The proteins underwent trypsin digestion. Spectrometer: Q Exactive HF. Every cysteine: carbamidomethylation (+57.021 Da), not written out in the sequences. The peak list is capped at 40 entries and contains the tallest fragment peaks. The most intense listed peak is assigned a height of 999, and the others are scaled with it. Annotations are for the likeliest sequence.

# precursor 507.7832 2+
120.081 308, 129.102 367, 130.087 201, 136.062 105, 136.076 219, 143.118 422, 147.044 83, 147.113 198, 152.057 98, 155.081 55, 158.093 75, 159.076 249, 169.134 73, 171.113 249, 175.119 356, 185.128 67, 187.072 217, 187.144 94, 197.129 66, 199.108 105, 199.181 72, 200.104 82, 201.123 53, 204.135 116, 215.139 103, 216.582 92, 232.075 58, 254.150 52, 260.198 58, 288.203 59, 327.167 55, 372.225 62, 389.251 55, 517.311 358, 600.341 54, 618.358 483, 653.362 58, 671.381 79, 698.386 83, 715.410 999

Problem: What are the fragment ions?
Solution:
y1-NH3 158.093
a2 159.076
internal PT-CO 171.113
y1 175.119
internal AI 185.128
b2 187.072
internal TL-CO 187.144
internal TL-H2O 197.129
internal PT 199.108
internal TL 215.139
y2 288.203
internal PTGA 327.167
y3-NH3 372.225
y3 389.251
y5 517.311
y6-H2O 600.341
y6 618.358
y7-NH3 698.386
y7 715.410

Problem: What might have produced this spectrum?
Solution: DAIPTGATLR
Estimated probability: 99%

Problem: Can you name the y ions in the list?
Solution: y1, y2, y3, y5, y6 and y7.

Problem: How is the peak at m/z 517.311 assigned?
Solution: The peak at m/z 517.311 is assigned to y5, which represents the last 5 residues (GATLR), charge 1+.

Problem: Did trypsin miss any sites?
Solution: The peptide contains none.

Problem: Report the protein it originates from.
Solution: 2-oxoglutarate dehydrogenase E1 component (sucA, B4ESQ9, Proteus mirabilis), residues 892 to 901.